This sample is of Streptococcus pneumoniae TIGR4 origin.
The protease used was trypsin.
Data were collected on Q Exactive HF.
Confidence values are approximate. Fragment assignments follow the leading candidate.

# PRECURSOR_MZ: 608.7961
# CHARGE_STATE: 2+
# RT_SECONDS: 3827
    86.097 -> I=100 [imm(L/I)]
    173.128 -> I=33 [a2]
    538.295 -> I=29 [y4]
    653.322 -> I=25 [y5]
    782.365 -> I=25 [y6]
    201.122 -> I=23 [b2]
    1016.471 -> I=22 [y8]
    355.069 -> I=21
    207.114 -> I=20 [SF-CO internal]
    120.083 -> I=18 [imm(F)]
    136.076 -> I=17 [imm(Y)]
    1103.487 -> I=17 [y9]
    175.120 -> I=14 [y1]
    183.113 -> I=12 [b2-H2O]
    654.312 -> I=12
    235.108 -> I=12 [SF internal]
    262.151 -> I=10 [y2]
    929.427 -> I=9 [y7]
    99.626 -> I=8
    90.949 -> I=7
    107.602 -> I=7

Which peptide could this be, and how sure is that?
ISSFEDYLSR (confidence 99%)